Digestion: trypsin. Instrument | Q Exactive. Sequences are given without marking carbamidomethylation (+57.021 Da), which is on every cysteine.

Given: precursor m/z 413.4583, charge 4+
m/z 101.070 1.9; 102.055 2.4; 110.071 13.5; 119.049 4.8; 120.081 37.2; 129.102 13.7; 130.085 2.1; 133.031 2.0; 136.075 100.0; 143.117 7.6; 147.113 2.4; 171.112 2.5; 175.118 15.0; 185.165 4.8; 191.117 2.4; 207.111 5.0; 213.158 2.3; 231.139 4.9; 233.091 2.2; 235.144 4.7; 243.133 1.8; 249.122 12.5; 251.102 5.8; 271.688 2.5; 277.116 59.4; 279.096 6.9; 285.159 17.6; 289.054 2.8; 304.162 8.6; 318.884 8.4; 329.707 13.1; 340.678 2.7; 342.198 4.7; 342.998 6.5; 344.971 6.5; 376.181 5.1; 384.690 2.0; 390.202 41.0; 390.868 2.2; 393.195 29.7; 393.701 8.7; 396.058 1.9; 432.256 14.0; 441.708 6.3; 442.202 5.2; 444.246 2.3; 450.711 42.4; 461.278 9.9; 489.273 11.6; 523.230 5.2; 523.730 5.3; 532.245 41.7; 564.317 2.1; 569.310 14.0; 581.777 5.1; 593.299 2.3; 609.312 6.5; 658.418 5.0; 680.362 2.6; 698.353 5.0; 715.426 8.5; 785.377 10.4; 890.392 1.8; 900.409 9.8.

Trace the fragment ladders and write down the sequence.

Precursor m/z 413.4583, charge 4+, neutral mass 1649.804 Da.

y ladder, read from the C-terminal end, beginning with water plus a proton (19.018):
y1 175.118: +156.100 = R
y2 304.162: +129.044 = E
y3 432.256: +128.094 = K
y4 569.310: +137.054 = H
y5 698.353: +129.043 = E
y6 785.377: +87.024 = S
y7 900.409: +115.032 = D
Subtracting the last y ion from MH+: 750.40 = a gap, not read here

b series, N-terminal residue first, counted from a proton (1.007):
b2 277.116: +276.109 = perhaps E + F (order unknown)
b3 390.202: +113.086 = L/I
b4 489.273: +99.071 = V

Joining the ladders at b 489.273 and y 900.409: 262.14 = perhaps V + Y (order unknown)

The steps fix [276.109]LV[262.14]DSEHKER, where a mass stands for residues that they leave open. Any L could be I.

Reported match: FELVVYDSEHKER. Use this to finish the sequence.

Gap 276.109 -> FE (276.111)
Gap 262.14 -> VY (262.132)
The peptide's calculated mass is 1649.805 Da.

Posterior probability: 99%
Ion assignments:
y1: 175.118
y2: 304.162
y3: 432.256
y4: 569.310
y4++: 285.159
y5: 698.353
y6: 785.377
y6++: 393.195
y7: 900.409
y7++: 450.711
y8++: 532.245
y9++: 581.777
b2: 277.116
b3: 390.202
b4: 489.273
y5-H2O++: 340.678
y6-NH3++: 384.690
y7-H2O++: 441.708
y7-NH3++: 442.202
y8-H2O++: 523.230
y8-NH3++: 523.730
a2: 249.122
LV-CO internal: 185.165
LV internal: 213.158
EL internal: 243.133
YD-CO internal: 251.102
YD internal: 279.096
ELV internal: 342.198
imm E: 102.055
imm H: 110.071
imm F: 120.081
imm Y: 136.075